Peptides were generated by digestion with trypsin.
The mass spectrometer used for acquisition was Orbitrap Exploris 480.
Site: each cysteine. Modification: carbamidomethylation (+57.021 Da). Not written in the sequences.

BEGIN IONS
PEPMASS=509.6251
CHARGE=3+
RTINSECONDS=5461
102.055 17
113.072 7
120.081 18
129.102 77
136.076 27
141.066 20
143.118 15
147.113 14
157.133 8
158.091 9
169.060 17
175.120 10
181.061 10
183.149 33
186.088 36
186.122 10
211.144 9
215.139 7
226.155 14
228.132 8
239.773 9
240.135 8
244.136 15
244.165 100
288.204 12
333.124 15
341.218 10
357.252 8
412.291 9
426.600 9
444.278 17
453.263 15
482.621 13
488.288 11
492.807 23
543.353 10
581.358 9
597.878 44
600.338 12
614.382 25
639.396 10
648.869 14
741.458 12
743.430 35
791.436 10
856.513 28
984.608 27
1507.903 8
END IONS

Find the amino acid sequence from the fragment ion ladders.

Neutral mass 1525.853 Da (precursor m/z 509.6251, 3+).

From the C-terminus, the y series, with water plus one proton (19.018) as its origin:
y1 147.113: +128.095 = K
y2 244.165: +97.052 = P
y3 357.252: +113.087 = L/I
y4 444.278: +87.026 = S
y5 543.353: +99.075 = V
y6 614.382: +71.029 = A
y7 743.430: +129.048 = E
y8 856.513: +113.083 = L/I
y9 984.608: +128.095 = K
Final y -> MH+: 542.25 = a gap, left open

The b series goes from the N-terminus, and its starting value is a proton (1.007):
b2 186.088: +185.081 = a gap (could be A + N, or G + Q, in either order)
b3 333.124: +147.036 = M(+15.99)

Between the cleavages of b 333.124 and y 984.608, by the precursor mass: 210.14 = a gap (could be L/I + P, in either order)

These singly charged ions give only part of the sequence: <185.081>M(+15.99)<210.14>KLEAVSLPK. Mass does not tell L from I, so L stands for either.

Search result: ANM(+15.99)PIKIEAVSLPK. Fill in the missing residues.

Gap 185.081 -> AN (185.080)
Gap 210.14 -> PI (210.137)
Peptide mass: 1525.854 Da (calculated).

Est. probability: 99%
Marked peaks:
102.055 imm. E
129.102 y1-18
147.113 y1
158.091 a2
169.060 b2-17
183.149 int. PI-28
186.088 b2
211.144 int. PI
226.155 y2-18
244.165 y2
333.124 b3
357.252 y3
444.278 y4
492.807 y9(2+)
543.353 y5
597.878 y11(2+)
614.382 y6
743.430 y7
856.513 y8
984.608 y9